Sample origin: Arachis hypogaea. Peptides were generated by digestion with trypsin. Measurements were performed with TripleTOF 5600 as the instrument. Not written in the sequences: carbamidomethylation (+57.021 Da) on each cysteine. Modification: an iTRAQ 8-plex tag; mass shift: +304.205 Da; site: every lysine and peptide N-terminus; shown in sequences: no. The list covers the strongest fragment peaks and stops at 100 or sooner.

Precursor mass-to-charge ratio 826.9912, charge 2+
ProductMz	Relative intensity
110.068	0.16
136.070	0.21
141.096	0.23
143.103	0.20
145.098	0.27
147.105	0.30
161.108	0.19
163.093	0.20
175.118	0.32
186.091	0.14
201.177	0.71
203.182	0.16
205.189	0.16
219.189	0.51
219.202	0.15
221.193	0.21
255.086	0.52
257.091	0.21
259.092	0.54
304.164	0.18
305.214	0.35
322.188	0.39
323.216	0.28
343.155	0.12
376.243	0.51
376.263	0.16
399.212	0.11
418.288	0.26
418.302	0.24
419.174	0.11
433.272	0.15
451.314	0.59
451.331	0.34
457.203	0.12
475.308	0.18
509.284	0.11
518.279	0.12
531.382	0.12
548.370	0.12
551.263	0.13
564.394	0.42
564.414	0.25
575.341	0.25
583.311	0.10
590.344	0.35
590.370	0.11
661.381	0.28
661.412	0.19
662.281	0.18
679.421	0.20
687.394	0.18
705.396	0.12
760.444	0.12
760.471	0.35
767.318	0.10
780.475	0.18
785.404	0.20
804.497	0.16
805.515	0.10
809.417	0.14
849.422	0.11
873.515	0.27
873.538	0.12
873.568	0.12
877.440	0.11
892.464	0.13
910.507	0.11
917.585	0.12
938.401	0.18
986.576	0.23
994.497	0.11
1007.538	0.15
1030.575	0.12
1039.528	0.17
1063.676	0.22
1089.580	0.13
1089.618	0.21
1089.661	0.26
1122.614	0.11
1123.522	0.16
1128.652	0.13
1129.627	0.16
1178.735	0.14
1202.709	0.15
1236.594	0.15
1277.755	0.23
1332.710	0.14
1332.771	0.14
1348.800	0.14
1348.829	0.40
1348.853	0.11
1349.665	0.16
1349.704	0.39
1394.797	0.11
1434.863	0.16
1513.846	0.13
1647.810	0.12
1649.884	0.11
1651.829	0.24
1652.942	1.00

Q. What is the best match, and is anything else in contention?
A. AVDAVITDLK
Match probability: 99%
Alternative assignments: none

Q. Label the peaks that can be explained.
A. 451.314 (y1+ +K) | 564.394 (y2+ +L) | 679.421 (y3+ +D) | 780.475 (y4+ +T) | 1063.676 (y7+ +AVI) | 1277.755 (y9+ +VD) | 376.243 (b1+ +A) | 590.344 (b3+ +VD) | 661.381 (b4+ +A) | 760.444 (b5+ +V) | 873.538 (b6+ +I) | 1089.618 (b8+ +TD) | 1202.709 (b9+ +L) | 661.412 (y3-H2O+) | 305.214 (tag ion)

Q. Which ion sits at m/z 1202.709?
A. At m/z 1202.709 the ion is b9+, which denotes the first 9 residues (AVDAVITDL), charge 1+.

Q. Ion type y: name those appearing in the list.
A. y1, y2, y3, y4, y7 and y9.